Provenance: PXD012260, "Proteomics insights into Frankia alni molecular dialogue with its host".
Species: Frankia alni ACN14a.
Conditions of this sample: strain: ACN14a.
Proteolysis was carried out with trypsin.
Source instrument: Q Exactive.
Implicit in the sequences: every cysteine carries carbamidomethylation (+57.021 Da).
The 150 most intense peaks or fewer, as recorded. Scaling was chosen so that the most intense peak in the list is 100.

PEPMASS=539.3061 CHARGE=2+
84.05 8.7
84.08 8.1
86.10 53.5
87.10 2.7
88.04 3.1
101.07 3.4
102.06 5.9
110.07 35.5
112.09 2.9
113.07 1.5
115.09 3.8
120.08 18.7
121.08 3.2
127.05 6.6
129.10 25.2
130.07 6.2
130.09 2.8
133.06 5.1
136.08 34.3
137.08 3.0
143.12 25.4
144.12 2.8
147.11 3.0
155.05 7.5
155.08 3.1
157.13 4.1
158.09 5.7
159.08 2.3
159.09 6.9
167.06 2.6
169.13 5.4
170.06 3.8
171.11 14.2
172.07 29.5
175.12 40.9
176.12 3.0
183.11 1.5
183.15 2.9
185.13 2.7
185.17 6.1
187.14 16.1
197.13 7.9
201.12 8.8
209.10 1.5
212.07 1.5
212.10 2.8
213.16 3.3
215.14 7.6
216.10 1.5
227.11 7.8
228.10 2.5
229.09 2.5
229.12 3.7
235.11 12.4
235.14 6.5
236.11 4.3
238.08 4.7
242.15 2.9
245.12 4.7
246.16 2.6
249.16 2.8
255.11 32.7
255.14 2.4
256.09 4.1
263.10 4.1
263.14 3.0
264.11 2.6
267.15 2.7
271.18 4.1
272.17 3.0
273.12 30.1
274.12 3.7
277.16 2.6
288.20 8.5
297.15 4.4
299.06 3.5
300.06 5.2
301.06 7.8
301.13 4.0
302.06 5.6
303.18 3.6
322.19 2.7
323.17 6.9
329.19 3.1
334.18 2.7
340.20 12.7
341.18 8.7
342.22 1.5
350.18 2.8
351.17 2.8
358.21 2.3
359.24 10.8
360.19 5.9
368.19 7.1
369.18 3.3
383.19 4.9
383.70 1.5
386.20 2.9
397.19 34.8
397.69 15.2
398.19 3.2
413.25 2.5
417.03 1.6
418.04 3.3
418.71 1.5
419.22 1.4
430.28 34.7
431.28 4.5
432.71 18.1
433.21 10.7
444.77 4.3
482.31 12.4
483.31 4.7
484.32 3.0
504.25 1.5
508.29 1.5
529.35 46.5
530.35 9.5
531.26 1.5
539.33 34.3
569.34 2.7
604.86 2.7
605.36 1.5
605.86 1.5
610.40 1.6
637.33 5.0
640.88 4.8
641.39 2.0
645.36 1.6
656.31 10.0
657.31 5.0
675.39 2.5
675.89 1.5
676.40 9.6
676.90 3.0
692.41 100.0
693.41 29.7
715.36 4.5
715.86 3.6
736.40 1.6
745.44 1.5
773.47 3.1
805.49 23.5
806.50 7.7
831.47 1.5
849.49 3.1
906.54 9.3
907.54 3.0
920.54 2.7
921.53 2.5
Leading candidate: GNTLYVAALR - confident, 99%
Modified residues: none
Bonds covered: 8 of 9
Precursor neutral mass: 1076.598 Da
Stretches of unproven order: G1-N2
Peak labels: 692.41 is y6; 86.10 is imm(L/I); 529.35 is y5; 175.12 is y1; 430.28 is y4; 136.08 is imm(Y); 255.11 is b3-18; 273.12 is b3; 693.41 is y6 M+1; 172.07 is b2; 143.12 is internal VA-28; 805.49 is y7; 187.14 is internal TL-28; 171.11 is internal VA; 359.24 is y3; 530.35 is y5 M+1; 906.54 is y8; 288.20 is y2; 197.13 is internal TL-18; 806.50 is y7 M+1; 215.14 is internal TL; 155.05 is b2-17; 368.19 is b4-18; 235.14 is internal YV-28; 158.09 is y1-17; 245.12 is a3; 431.28 is y4 M+1; 444.77 is y8-18^2; 157.13 is internal AL-28; 256.09 is b3-17; 271.18 is y2-17; 274.12 is b3 M+1; 369.18 is b4-17; 176.12 is y1 M+1; 263.14 is internal YV; 907.54 is y8 M+1; 137.08 is imm(Y) M+1; 386.20 is b4; 242.15 is internal VAA; 112.09 is imm(R-17); 144.12 is internal VA-28 M+1; 249.16 is internal LY-28; 334.18 is internal YVA; 185.13 is internal AL; 87.10 is imm(L/I) M+1; 277.16 is internal LY; 675.39 is y6-17; 413.25 is y4-17; 358.21 is a4; 531.26 is b5-18; 216.10 is internal NT; 342.22 is y3-17